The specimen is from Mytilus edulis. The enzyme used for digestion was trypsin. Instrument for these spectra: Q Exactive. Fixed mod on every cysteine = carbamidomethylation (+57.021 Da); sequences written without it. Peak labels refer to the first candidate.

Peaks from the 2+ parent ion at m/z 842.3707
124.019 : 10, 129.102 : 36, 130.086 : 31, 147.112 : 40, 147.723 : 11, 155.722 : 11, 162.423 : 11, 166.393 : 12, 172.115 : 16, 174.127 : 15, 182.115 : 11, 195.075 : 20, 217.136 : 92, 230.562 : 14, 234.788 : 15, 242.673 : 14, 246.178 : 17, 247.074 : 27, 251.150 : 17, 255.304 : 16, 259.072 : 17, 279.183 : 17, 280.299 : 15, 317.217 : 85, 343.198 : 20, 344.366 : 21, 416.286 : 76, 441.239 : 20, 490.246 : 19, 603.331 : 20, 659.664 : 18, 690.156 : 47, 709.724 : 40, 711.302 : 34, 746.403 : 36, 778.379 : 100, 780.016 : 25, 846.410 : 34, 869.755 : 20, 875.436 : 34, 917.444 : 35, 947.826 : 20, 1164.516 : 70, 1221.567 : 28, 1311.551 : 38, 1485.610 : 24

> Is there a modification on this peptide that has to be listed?
The answer is yes: oxidation on M4.

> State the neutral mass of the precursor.
In daltons, 1682.727, from (m/z − 1.00728) × 2.

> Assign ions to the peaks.
y1 +K (147.112), y3 +GI (317.217), y4 +V (416.286), y7 +SQD (746.403), y8 +E (875.436), y10 +CE (1164.516), y11 +M(ox) (1311.551), y1-H2O (129.102), y1-NH3 (130.086), y12-H2O^2 (711.302), a2 (217.136)

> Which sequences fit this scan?
MLQM(ox)CEESQDVGIK
Match probability: 99%

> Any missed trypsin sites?
There are none.

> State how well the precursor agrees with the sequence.
That is an error of -2.7 ppm, since the calculated m/z is 842.3730.

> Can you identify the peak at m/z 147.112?
The peak at m/z 147.112 is assigned to y1, which represents the last residue (K), charge 1+.

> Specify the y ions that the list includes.
y1, y3, y4, y7, y8, y10 and y11.